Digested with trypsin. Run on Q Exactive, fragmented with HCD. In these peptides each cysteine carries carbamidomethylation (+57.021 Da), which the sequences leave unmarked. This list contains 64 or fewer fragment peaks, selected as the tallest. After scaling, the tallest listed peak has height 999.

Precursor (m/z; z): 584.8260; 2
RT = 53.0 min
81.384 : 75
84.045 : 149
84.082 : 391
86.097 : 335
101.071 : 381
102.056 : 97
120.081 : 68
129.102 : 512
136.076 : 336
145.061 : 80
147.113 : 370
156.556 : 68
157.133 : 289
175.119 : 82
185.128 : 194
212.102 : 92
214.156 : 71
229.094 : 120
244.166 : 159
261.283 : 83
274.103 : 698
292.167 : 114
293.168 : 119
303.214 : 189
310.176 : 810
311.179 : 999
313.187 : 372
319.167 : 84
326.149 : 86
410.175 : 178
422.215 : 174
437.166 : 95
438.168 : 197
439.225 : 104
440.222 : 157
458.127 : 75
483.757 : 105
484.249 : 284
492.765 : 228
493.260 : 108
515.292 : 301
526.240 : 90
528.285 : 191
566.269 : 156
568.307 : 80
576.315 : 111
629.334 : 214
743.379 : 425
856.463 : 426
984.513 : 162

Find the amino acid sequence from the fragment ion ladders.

In neutral form, the 2+ precursor at m/z 584.8260 has a mass of 1167.637 Da.

y series, C-terminal end first, starting from the mass of water plus a proton (19.018):
y1 147.113: +128.095 = K
y2 303.214: +156.101 = R
y4 515.292: +212.078 = a gap, perhaps D + P
y5 629.334: +114.042 = N
y6 743.379: +114.045 = N
y7 856.463: +113.084 = L/I
y8 984.513: +128.050 = Q
Going from the last y ion to the whole peptide (MH+): 184.13 = a gap, perhaps A + L/I

b series (read from the N-terminus; start 1.007, a proton):
b2 185.128: +184.121 = a gap, perhaps A + L/I
b3 313.187: +128.059 = Q

Putting the steps together: [184.121 Da]QLNN[212.078 Da]RK. This is not a full sequence. Any L could be I.

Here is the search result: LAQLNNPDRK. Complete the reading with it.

184.121: LA, 184.121 by calculation
212.078: PD, 212.080 by calculation
Its calculated mass is 1167.636 Da, and the precursor gives 1167.637.

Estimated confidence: confident, 99%
Annotation:
  84.045 Imm-Q-17
  84.082 Imm-K-17
  86.097 Imm-L/I
  101.071 Imm-Q
  129.102 y1-18
  147.113 y1
  157.133 a2
  185.128 b2
  303.214 y2
  313.187 b3
  483.757 y8-18^2+
  484.249 y8-17^2+
  492.765 y8^2+
  515.292 y4
  528.285 y9^2+
  576.315 parent-17^2+
  629.334 y5
  743.379 y6
  856.463 y7
  984.513 y8